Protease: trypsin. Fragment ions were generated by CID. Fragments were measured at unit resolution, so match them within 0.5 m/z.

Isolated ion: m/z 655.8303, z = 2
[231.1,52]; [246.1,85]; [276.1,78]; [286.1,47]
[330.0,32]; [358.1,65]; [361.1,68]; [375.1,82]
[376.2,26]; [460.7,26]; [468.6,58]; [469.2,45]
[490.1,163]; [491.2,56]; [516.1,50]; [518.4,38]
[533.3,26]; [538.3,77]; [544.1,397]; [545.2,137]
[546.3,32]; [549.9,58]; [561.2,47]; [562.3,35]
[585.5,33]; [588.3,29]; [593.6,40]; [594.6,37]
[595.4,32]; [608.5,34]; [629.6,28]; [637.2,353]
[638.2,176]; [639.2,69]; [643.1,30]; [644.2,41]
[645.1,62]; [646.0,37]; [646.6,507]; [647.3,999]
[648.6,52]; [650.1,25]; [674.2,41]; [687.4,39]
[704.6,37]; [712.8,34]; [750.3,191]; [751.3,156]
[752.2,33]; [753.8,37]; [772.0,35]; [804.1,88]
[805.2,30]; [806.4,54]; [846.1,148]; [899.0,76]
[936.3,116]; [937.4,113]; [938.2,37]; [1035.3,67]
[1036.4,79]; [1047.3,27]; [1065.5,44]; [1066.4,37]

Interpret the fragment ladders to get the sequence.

The precursor, m/z 655.8303 with charge state 2+, has neutral mass 1309.646 Da.

The y ladder begins at 19.018 (water plus a proton) and is read from the C-terminus:
y2 246.1: +227.1 = a gap that fits A + R, or K/Q + V, or L/I + N (order open)
y3 361.1: +115.0 = D
y4 490.1: +129.0 = E
y5 637.2: +147.1 = F
y6 750.3: +113.1 = L/I
y7 936.3: +186.0 = W
Interval from the last y ion to the full peptide (MH+): 374.4 = a gap, not read here

With a proton (1.007) as the starting point, the b ladder from the N-terminus reads:
b2 276.1: +275.1 = a gap that fits C(+57.02) + D, or F + K/Q, or K/Q + M(+15.99) (order open)
b3 375.1: +99.0 = V
b4 561.2: +186.1 = W
b5 674.2: +113.0 = L/I
b(n) 1065.5: +391.3 = a gap, not read here
Last b ion to whole peptide (MH+, less water): 227.1 = a gap that fits A + R, or K/Q + V, or L/I + N (order open)

Together the steps give [275.1 Da]VWLFED[227.1 Da], with each open stretch written as its mass. L is written for L/I.

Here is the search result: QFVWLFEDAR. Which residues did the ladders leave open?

- QF: calculated 275.127, observed 275.1
- AR: calculated 227.138, observed 227.1
Whole peptide: calculated 1309.646 Da, measured 1309.646.

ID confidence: 0.99
Fragment matches: y2 246.1; b2 276.1; b3-17 358.1; y3 361.1; b3 375.1; b3 M+1 376.2; y4 490.1; y4 M+1 491.2; b4-17 544.1; b4-17 M+1 545.2; b4 561.2; y5 637.2; y5 M+1 638.2; p-18^2 646.6; b5 674.2; y6 750.3; y7 936.3; b8 1065.5; b8 M+1 1066.4